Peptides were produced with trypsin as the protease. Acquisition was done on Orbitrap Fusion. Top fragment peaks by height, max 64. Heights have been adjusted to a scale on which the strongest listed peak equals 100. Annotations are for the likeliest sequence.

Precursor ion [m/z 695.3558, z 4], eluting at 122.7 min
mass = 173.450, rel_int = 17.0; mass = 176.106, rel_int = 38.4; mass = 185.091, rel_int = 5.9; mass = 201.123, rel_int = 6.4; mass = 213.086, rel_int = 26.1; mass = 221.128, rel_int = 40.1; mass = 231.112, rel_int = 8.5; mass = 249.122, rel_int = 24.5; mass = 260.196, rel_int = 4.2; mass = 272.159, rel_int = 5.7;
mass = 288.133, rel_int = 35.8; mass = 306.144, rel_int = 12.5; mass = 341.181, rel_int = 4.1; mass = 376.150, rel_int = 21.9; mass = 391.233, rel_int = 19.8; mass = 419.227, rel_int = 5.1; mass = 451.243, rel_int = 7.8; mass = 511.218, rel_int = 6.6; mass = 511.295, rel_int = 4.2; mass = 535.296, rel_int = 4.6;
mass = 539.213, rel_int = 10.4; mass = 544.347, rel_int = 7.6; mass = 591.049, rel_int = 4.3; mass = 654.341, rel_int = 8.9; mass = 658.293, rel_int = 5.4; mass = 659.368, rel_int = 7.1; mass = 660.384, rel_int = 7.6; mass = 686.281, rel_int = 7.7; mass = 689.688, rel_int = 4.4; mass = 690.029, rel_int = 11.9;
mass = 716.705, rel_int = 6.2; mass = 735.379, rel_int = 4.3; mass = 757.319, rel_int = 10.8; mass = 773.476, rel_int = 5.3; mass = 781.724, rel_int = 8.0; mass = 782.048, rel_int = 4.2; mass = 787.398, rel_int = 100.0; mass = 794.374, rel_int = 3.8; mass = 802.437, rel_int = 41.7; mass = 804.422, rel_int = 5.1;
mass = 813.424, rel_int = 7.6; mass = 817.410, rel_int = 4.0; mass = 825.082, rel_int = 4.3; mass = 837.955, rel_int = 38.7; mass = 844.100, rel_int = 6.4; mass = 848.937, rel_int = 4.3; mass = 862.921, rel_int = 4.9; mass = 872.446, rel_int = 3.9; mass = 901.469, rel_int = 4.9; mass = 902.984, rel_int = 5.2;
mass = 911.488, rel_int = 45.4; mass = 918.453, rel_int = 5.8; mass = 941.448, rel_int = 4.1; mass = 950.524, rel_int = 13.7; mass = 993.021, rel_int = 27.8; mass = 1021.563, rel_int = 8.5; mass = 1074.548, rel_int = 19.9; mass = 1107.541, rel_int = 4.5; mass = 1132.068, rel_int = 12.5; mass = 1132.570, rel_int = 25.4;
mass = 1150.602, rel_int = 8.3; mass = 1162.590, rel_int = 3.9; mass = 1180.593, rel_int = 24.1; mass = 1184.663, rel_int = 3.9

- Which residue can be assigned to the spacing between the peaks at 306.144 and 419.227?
  Between the peaks lies a gap of 113.083, matching leucine or isoleucine (L/I), for which the residue mass is 113.084.

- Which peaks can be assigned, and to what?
  185.091 internal PD-CO
213.086 internal PD
221.128 a2
231.112 b2-H2O
249.122 b2
260.196 y2
272.159 internal TGL
288.133 b3-H2O
306.144 b3
341.181 internal PDK
376.150 internal PDY
391.233 a4
419.227 b4
511.295 y9²⁺
535.296 y14³⁺
539.213 internal PDYY
544.347 y5
654.341 internal PDKLEA
659.368 y6
686.281 internal PDYYF
716.705 y18³⁺
757.319 internal PDYYFA
787.398 y20³⁺
794.374 b7
802.437 y14²⁺
825.082 y21³⁺
837.955 y15²⁺
844.100 y22³⁺
902.984 y16-NH3²⁺
911.488 y16²⁺
950.524 y8
993.021 y17²⁺
1021.563 y9
1074.548 y18²⁺
1132.068 y19²⁺
1132.570 y19²⁺ isotope
1150.602 y10
1180.593 y20²⁺

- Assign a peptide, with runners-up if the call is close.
  FTGLPDYYFAPDKLEAYKDGNLLK - 0.99

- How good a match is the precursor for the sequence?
  Since the calculated m/z is 695.3561, the error works out to -0.4 ppm.

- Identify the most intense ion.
  That's y20³⁺ at m/z 787.398, in other words the last 20 residues (PDYYFAPDKLEAYKDGNLLK), charge 3+.

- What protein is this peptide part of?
  Glycogen synthase (glgA, A0ABV2FST3, Enterocloster citroniae), residues 181 to 204.

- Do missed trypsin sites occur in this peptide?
  Count: 2. Location: after K13 and K18.